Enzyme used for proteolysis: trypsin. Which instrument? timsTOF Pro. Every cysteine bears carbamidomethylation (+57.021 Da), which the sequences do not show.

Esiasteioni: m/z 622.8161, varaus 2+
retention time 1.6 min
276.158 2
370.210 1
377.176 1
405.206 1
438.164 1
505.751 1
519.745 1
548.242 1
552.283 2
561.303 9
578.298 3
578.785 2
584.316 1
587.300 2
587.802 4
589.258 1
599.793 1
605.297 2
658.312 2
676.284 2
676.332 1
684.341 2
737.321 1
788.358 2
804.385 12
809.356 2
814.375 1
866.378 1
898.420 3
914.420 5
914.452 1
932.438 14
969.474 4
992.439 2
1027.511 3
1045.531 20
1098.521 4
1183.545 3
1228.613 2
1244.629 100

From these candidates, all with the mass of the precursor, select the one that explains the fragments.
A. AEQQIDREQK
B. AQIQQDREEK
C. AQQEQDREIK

Best fit: B

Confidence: 0.99
Peak identities:
mz,ion
1244.629,prec
1045.531,y8
932.438,y7
804.385,y6
561.303,y4
914.420,y7-H2O
969.474,b8
1098.521,b9
1027.511,y8-H2O
578.298,y9-H2O^2
684.341,b6
578.785,y9-NH3^2
276.158,y2
587.300,y9^2
552.283,b5-NH3
658.312,y5-H2O
405.206,y3
676.332,y5
370.210,internal-QIQ